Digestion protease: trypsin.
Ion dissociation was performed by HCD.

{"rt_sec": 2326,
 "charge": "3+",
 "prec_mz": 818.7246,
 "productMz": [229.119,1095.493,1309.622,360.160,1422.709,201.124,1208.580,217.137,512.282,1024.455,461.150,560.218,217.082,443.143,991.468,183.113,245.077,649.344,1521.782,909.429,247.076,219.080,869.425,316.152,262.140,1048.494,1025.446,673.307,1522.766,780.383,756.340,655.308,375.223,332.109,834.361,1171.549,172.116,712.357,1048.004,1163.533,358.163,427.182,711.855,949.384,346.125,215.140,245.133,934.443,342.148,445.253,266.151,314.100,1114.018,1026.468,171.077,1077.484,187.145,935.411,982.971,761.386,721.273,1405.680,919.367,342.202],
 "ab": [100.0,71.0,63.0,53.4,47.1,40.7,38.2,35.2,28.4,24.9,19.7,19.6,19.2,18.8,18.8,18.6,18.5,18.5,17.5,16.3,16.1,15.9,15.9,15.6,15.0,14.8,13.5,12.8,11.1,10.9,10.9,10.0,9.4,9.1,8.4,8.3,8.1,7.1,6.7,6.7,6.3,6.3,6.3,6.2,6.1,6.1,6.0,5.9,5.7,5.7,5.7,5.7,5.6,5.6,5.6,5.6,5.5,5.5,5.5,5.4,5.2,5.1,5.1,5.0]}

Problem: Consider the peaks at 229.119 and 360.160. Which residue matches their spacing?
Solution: The interval measures 131.041 and matches methionine (M), residue mass 131.040.

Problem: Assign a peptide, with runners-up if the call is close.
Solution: IDMIDESEVLTIADEMHHIDK 0.99

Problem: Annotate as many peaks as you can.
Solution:
| m/z | ion |
|---|---|
| 187.145 | internal LT-CO |
| 201.124 | a2+ |
| 215.140 | internal LT |
| 217.082 | internal ES |
| 217.137 | internal MI-CO |
| 219.080 | internal DM-CO |
| 229.119 | b2+ |
| 245.077 | internal DE |
| 245.133 | internal MI |
| 247.076 | internal DM |
| 262.140 | y2+ |
| 314.100 | internal DES-H2O |
| 316.152 | internal SEV |
| 332.109 | internal DES |
| 342.148 | b3-H2O+ |
| 342.202 | internal EVL |
| 346.125 | internal ESE |
| 358.163 | internal IDE |
| 360.160 | b3+ |
| 375.223 | y3+ |
| 461.150 | internal DESE |
| 512.282 | y4+ |
| 649.344 | y5+ |
| 655.308 | y11++ |
| 711.855 | y12++ |
| 712.357 | y12++ isotope |
| 761.386 | y13++ |
| 780.383 | y6+ |
| 869.425 | y15++ |
| 909.429 | y7+ |
| 991.468 | y17++ |
| 1024.455 | y8+ |
| 1048.004 | y18++ |
| 1077.484 | y9-H2O+ |
| 1095.493 | y9+ |
| 1208.580 | y10+ |
| 1309.622 | y11+ |
| 1405.680 | y12-NH3+ |
| 1422.709 | y12+ |
| 1521.782 | y13+ |

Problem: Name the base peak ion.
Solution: The peak at m/z 229.119 comes from b2+, that is, the first 2 residues (ID), charge 1+.

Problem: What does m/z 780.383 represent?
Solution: m/z 780.383 is labelled y6+, which refers to the last 6 residues (MHHIDK), charge 1+.

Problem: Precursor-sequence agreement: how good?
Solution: The deviation from the calculated m/z of 818.7224 is +2.7 ppm.